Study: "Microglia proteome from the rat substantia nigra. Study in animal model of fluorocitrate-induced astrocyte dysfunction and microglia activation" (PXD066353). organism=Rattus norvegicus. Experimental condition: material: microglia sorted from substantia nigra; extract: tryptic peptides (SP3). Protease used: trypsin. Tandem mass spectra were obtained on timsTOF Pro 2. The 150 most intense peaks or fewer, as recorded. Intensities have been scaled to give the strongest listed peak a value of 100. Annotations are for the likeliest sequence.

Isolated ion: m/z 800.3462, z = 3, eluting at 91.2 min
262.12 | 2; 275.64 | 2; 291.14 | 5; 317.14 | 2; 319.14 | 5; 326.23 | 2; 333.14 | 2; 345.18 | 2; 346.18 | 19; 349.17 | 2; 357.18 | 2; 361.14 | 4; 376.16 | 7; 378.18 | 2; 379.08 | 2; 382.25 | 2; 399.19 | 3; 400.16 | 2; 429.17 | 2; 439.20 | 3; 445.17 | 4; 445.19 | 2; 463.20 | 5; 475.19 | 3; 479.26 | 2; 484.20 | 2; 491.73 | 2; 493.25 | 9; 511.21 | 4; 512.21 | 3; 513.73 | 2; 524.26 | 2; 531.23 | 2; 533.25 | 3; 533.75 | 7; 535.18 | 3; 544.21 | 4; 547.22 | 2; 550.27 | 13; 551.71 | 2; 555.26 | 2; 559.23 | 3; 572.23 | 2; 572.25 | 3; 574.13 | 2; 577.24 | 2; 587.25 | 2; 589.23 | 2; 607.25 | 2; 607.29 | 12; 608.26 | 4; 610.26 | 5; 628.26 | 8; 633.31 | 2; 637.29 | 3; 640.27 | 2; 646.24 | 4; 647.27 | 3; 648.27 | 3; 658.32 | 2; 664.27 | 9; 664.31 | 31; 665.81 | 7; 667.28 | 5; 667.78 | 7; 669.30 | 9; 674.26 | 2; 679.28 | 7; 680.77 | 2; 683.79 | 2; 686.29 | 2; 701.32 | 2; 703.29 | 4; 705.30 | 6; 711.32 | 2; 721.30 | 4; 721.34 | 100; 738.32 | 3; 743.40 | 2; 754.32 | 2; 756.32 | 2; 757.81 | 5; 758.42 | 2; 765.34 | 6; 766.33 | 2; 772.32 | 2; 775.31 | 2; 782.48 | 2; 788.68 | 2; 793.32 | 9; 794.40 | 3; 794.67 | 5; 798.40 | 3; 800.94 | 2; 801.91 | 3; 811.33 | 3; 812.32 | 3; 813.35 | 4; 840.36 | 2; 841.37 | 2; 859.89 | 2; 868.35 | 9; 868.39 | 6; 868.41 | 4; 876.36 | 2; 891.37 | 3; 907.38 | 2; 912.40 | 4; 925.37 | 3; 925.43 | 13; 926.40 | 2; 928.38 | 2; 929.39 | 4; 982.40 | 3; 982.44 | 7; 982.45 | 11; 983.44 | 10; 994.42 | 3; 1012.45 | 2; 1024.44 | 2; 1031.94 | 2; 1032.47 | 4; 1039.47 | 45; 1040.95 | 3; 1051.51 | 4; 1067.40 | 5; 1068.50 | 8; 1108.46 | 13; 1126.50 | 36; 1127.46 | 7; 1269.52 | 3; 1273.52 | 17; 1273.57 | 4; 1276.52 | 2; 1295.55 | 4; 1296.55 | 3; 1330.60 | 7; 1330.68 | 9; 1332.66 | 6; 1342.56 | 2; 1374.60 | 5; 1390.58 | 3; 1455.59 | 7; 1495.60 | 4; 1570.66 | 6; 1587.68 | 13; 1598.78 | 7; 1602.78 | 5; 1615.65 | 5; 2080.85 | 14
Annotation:
346.18 y4
493.25 y5
550.27 y6
275.64 y6++
607.29 y7
664.31 y8
721.34 y9
868.41 y10
925.43 y11
982.45 y12
491.73 y12++
1039.47 y13
1126.50 y14
1273.57 y15
637.29 y15++
1330.60 y16
665.81 y16++
766.33 y19++
868.39 y21++
2080.85 y26
1040.95 y26++
319.14 b4
376.16 b5
577.24 b8
664.27 b9
811.33 b10
868.35 b11
925.37 b12
982.40 b13
1273.52 b16
533.25 y6-NH3
757.81 y19-NH3++
1570.66 y20-H2O
1031.94 y26-H2O++
559.23 b8-H2O
646.24 b9-H2O
793.32 b10-H2O
907.38 b12-H2O
1108.46 b15-H2O
1342.56 b17-H2O
840.36 a11
794.67 precursor-NH3+++
262.12 internal-GGF
Top candidate: GGGFGGGSSFGGGSGFSGGGFGGGGFGGGR (confident)
Calculated monoisotopic mass: 2398.0111 Da
Cleavages seen: 21 of 29
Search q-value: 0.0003
Species: Homo sapiens
Observed mass: 2398.017 Da